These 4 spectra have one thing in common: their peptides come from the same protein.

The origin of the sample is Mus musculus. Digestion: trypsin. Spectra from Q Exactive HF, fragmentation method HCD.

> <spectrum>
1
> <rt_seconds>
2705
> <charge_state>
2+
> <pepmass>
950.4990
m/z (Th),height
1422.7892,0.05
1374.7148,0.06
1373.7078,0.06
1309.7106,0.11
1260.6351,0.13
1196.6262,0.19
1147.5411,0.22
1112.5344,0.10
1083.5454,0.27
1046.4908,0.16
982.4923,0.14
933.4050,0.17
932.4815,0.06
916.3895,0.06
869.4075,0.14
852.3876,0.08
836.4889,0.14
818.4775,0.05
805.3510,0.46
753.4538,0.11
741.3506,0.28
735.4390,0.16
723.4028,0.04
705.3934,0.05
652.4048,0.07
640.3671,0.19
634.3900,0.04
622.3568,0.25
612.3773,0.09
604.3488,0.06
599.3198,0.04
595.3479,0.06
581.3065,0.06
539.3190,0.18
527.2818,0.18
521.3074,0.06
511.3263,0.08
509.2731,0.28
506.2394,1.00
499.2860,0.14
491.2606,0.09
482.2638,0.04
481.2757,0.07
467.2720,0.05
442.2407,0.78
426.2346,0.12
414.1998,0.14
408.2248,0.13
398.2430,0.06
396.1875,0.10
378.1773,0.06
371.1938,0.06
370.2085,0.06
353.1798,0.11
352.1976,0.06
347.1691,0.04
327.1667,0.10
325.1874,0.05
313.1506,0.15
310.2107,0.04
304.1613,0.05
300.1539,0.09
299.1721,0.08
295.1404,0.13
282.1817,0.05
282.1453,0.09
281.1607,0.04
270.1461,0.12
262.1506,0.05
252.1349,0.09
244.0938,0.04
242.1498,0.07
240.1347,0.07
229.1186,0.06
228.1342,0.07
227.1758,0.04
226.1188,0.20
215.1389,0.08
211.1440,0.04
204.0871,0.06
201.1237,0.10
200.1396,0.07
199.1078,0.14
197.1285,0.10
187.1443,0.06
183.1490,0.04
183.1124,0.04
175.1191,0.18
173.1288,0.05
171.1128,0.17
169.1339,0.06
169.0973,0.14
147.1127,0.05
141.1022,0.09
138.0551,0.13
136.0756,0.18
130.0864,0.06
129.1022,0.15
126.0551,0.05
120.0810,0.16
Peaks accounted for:
171.1128: a2
175.1191: y1
199.1078: b2
226.1188: internal-PAG
242.1498: a3
252.1349: b3-H2O
262.1506: y2
270.1461: b3
295.1404: internal-QPS-H2O
299.1721: a4
313.1506: internal-QPS
327.1667: b4
396.1875: b5-H2O
414.1998: b5
426.2346: internal-IQPS
442.2407: y4-CH4SO
499.2860: a6
506.2394: y4
509.2731: b6-H2O
527.2818: b6
539.3190: internal-PAGSLL
622.3568: b7-H2O
640.3671: b7
735.4390: b8-H2O
741.3506: y7-CH4SO
753.4538: b8
805.3510: y7
836.4889: b9-H2O
869.4075: y8-CH4SO
916.3895: y8-NH3
933.4050: y8
982.4923: y9-CH4SO
1046.4908: y9
1083.5454: y10-CH4SO
1147.5411: y10
1196.6262: y11-CH4SO
1260.6351: y11
1309.7106: y12-CH4SO
1373.7078: y12
1374.7148: y12 13C
1422.7892: y13-CH4SO
Rank 1: TPAGSLLLTIQPSDPM(+15.99)SR
Certainty: 99%

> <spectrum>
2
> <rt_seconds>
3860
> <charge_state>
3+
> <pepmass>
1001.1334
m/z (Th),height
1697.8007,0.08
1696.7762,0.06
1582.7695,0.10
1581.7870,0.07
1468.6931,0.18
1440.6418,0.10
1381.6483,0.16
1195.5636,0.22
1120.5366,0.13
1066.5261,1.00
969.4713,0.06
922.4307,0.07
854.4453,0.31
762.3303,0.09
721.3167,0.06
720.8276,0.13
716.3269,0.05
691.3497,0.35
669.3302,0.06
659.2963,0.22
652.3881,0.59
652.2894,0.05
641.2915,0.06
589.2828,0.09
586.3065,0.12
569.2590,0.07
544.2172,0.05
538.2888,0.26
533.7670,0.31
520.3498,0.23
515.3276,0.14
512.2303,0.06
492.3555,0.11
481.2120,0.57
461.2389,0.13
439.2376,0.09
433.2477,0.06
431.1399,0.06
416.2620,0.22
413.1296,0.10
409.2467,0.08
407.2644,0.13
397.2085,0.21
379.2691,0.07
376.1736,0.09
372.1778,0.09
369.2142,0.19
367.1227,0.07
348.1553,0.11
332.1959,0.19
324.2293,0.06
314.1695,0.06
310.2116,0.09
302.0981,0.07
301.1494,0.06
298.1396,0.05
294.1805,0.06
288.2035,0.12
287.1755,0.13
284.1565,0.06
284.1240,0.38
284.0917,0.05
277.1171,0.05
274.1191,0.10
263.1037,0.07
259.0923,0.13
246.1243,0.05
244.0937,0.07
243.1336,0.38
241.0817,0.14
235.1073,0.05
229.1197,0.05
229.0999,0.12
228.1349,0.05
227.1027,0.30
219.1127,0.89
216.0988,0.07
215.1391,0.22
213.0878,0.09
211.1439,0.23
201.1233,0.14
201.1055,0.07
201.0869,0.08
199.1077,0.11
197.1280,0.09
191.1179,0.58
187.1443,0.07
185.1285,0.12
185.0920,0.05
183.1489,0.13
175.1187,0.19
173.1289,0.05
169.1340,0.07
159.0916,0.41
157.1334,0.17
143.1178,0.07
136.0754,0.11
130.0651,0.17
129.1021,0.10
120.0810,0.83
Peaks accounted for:
120.0810: immonium F
157.1334: internal-AI-CO
159.0916: immonium W
173.1289: internal-LS-CO
175.1187: y1
185.0920: internal-DP-CO
185.1285: internal-AI
191.1179: a2
199.1077: internal-PE-CO
201.1055: b2-H2O
201.1233: internal-LS
213.0878: internal-DP
215.1391: internal-IE-CO
219.1127: b2
227.1027: internal-PE
228.1349: internal-VQ
229.1197: internal-DL
235.1073: internal-FD-CO
241.0817: internal-EE-H2O
243.1336: internal-IE
246.1243: internal-SW-CO
259.0923: internal-EE
263.1037: internal-FD
274.1191: internal-SW
284.1240: internal-PEG
288.2035: y2
302.0981: internal-EGD
314.1695: internal-AIE
332.1959: b3
372.1778: internal-IEE
397.2085: internal-PEGI
416.2620: y3
431.1399: internal-EEGD
461.2389: b4
515.3276: y4
533.7670: y9++
589.2828: y10-H2O++
652.3881: y5
762.3303: b7
854.4453: y7
922.4307: y15++
969.4713: y8
1066.5261: y9
1120.5366: y19++
1195.5636: y10
1381.6483: y11
1468.6931: y12
1696.7762: y14
Rank 1: FAIEEGDPEGIFDLSWEPDSDHVQLR
Certainty: 99%

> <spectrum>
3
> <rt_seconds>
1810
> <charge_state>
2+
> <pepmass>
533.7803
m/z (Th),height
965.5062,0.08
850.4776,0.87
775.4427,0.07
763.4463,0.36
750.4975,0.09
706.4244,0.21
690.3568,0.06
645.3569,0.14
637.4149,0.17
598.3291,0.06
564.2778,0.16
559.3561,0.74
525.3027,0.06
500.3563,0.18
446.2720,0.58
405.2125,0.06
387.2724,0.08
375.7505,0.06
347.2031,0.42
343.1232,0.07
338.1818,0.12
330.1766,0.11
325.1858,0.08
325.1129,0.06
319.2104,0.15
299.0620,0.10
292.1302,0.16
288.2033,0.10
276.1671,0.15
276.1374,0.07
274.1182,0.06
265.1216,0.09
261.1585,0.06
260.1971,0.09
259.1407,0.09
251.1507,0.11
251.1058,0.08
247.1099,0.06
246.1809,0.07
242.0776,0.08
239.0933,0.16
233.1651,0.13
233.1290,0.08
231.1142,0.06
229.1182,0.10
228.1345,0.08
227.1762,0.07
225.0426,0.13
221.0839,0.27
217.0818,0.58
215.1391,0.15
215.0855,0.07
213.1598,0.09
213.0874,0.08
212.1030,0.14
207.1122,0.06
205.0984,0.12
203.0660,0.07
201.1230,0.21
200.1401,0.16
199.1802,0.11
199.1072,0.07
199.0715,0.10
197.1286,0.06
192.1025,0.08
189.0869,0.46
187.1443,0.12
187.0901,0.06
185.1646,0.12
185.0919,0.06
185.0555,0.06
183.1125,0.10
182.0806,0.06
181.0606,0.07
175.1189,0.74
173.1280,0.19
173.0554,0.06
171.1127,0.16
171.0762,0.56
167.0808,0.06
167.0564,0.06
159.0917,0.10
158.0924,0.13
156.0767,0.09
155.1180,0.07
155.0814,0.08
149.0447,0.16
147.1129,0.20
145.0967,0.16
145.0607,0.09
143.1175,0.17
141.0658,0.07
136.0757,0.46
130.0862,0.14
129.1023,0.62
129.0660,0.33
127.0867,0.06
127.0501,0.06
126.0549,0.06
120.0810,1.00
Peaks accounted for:
120.0810: immonium F
127.0501: internal-SG-H2O
143.1175: internal-VA-CO
145.0607: internal-SG
158.0924: y1-NH3
171.1127: internal-VA
175.1189: y1
185.0555: internal-DS-H2O
185.1646: internal-LV-CO
189.0869: a2
199.0715: b2-H2O
203.0660: internal-DS
205.0984: internal-GF
213.1598: internal-LV
217.0818: b2
233.1651: internal-FL-CO
259.1407: y2-NH3
261.1585: internal-FL
274.1182: internal-SGF-H2O
276.1671: y2
292.1302: internal-SGF
330.1766: y3-NH3
343.1232: b4-H2O
347.2031: y3
405.2125: internal-SGFL
446.2720: y4
559.3561: y5
706.4244: y6
763.4463: y7
850.4776: y8
965.5062: y9
Rank 1: TDSGFLVATR
Certainty: 99%

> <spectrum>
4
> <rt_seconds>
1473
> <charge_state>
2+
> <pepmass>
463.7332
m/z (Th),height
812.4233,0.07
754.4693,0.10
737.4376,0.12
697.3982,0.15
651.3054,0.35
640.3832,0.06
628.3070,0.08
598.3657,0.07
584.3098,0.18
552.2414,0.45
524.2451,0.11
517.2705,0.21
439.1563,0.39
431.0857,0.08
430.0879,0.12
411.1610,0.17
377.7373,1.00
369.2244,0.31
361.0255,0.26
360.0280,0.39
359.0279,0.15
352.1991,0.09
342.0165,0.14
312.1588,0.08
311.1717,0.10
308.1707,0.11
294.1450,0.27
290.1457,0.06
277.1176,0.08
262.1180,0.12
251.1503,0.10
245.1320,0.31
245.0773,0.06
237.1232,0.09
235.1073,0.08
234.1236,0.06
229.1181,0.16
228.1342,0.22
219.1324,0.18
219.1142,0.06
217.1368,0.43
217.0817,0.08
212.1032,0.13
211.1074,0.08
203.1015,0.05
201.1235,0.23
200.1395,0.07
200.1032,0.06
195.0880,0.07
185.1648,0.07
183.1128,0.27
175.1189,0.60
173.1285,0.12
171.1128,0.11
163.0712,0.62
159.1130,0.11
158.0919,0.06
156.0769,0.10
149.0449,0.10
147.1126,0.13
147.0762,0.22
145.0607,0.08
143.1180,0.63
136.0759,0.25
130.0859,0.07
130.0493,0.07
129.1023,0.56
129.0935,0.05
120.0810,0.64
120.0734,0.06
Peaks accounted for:
145.0607: y2-H2O
163.0712: y2
217.0817: a2
245.0773: b2
411.1610: a4
439.1563: b4
524.2451: a5
552.2414: b5
651.3054: b6
Rank 1: DEGHIVLSG
Certainty: 98%

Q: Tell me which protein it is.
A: Cadherin-16 (Cdh16, O88338).

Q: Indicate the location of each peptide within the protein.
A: DEGHIVLSG (53-61), TDSGFLVATR (75-84), FAIEEGDPEGIFDLSWEPDSDHVQLR (490-515), TPAGSLLLTIQPSDPMSR (579-596).

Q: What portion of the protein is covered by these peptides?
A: 63 out of 830 residues (8%).